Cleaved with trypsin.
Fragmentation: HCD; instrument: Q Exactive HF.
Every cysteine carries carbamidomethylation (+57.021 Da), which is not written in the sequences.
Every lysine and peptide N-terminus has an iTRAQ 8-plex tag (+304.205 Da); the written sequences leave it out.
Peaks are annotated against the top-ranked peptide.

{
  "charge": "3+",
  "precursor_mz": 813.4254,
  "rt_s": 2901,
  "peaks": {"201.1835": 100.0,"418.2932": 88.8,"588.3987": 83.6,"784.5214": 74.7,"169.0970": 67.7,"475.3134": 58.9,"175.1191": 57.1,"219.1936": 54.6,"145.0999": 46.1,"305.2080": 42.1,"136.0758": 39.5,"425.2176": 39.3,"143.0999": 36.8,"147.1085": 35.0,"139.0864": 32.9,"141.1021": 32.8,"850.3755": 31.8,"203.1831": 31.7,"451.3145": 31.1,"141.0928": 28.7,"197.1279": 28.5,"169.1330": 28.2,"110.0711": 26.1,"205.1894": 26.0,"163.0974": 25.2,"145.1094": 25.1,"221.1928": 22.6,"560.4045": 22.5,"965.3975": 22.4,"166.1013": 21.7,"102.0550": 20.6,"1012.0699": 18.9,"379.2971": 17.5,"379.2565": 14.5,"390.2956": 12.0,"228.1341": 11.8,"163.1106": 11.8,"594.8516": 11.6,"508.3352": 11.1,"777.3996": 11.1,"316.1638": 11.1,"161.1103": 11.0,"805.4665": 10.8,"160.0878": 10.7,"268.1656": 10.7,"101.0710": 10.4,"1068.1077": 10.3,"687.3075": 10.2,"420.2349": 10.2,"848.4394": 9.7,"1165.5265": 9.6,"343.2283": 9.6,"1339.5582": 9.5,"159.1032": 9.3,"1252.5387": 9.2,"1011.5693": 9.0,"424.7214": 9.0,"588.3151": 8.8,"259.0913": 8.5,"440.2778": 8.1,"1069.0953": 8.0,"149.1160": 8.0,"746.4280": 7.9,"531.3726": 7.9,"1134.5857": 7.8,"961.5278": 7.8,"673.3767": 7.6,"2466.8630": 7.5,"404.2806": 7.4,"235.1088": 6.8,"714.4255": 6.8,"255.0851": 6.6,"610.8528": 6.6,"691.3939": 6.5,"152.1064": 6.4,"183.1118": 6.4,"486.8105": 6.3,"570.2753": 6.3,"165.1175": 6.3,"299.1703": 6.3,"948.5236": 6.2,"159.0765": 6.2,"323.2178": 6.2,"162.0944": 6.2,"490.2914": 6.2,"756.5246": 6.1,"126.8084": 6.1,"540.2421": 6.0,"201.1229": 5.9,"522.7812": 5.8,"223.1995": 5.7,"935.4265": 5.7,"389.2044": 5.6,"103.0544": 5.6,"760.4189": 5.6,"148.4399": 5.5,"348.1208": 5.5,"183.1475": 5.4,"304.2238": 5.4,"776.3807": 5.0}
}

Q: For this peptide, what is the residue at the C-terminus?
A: Arginine, i.e. R.

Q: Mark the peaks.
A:
m/z 175.1191: y1
m/z 425.2176: y3
m/z 540.2421: y4
m/z 687.3075: y5
m/z 850.3755: y6
m/z 965.3975: y7
m/z 1165.5265: y9
m/z 1252.5387: y10
m/z 1339.5582: y11
m/z 418.2932: b1
m/z 475.3134: b2
m/z 588.3987: b3
m/z 784.5214: b5
m/z 390.2956: a1
m/z 560.4045: a3
m/z 756.5246: a5
m/z 268.1656: internal GIP
m/z 316.1638: internal PAF
m/z 136.0758: immonium Y

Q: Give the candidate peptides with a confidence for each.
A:
  LGIPVPAFSSSLDYFDSYR: very high

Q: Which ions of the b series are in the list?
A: b1, b2, b3 and b5.

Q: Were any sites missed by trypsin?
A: Zero missed sites.